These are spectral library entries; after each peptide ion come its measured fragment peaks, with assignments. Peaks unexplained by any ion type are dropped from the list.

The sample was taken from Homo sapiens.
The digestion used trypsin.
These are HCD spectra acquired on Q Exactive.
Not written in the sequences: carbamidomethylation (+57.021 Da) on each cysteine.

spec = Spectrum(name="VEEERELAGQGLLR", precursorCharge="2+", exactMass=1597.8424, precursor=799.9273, peak_list=[(101.071,17,"imm(Q)"),(175.119,89,"y1"),(271.177,18,"y2-NH3"),(556.830,51,"y10++"),(599.787,15,"b11++"),(621.351,100,"y11++"),(643.388,26,"y6"),(685.872,77,"y12++"),(714.423,31,"y7"),(790.928,27,"prec-H2O++"),(791.421,41,"prec-NH3++"),(827.504,31,"y8"),(956.458,15,"b8"),(956.552,30,"y9"),(1198.561,15,"b11"),(1311.648,20,"b12"),(1396.745,26,"a13"),(1424.731,35,"b13")])
Probability correct: 0.99

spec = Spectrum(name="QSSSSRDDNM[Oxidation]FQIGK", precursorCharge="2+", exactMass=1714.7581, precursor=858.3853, peak_list=[(101.071,8,"a1"),(120.081,9,"imm(F)"),(129.102,17,"y1-H2O"),(130.085,6,"y1-NH3"),(147.113,12,"y1"),(186.124,8,"y2-H2O"),(204.134,44,"y2"),(317.218,30,"y3"),(445.276,7,"y4"),(554.203,15,"b10-NH3++"),(562.717,10,"b10++"),(592.338,6,"y5"),(636.253,7,"b11++"),(691.274,14,"b12-H2O++"),(700.277,10,"b12++"),(748.316,7,"b7"),(826.385,100,"prec-CH4SO++"),(849.377,27,"prec-H2O++"),(849.873,54,"prec-NH3++"),(853.413,6,"y7"),(863.346,14,"b8"),(960.363,7,"b9-NH3"),(977.382,5,"b9"),(1107.396,8,"b10-NH3"),(1207.494,7,"b11-CH4SO"),(1271.496,11,"b11"),(1335.559,11,"b12-CH4SO"),(1399.554,14,"b12"),(1448.640,7,"b13-CH4SO"),(1512.638,9,"b13")])
Probability correct: 0.99

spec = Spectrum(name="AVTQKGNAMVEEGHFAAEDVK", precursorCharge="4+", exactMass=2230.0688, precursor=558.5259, peak_list=[(104.053,22,"imm(M)"),(110.071,16,"imm(H)"),(129.102,43,"y1-H2O"),(130.086,14,"y1-NH3"),(143.118,100,"a2"),(147.113,30,"y1"),(171.113,27,"b2"),(230.113,18,"int TQ"),(246.181,55,"y2"),(257.161,11,"int QK"),(607.276,9,"y11-H2O++"),(616.282,10,"y11++"),(632.324,14,"y6"),(665.816,15,"y12++"),(687.659,8,"y19+++"),(731.341,9,"y13++"),(770.416,9,"b8"),(779.392,19,"y7"),(852.387,13,"y16++"),(973.473,9,"y9"),(1231.557,8,"y11")])
Probability correct: 0.99